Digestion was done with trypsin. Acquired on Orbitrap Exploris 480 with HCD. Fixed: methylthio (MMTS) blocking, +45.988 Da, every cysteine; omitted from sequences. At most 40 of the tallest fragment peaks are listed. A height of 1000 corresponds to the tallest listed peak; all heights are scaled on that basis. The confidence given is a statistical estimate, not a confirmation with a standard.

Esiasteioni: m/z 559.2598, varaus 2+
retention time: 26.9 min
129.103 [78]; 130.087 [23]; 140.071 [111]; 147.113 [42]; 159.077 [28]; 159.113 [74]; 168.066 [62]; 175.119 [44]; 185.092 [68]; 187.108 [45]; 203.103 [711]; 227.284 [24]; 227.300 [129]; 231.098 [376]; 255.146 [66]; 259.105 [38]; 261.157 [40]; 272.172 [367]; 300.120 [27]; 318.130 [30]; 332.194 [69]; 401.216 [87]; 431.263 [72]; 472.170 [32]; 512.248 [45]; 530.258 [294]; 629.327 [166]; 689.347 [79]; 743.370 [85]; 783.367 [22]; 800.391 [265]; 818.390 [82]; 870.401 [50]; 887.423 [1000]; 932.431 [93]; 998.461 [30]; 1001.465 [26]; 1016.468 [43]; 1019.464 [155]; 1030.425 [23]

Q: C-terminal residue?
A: Residue: arginine (R).

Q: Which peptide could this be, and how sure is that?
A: TESGNVEEPR
P(correct): 99%
Competing matches: none

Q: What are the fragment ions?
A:
y8	887.423
a2	203.103
b2	231.098
y2	272.172
y4	530.258
y7	800.391
y5	629.327
y3	401.216
y6	743.370
y2-17	255.146
y8-17	870.401
y4-18	512.248
y1	175.119
y9	1016.468
int. SGN	259.105
b5-17	472.170
y9-18	998.461
b3	318.130
b3-18	300.120
y7-17	783.367

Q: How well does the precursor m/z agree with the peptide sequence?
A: The error is +0.3 ppm, given a calculated m/z of 559.2596.

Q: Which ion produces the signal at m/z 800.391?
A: Assignment for m/z 800.391: y7, i.e. the last 7 residues (GNVEEPR), charge 1+.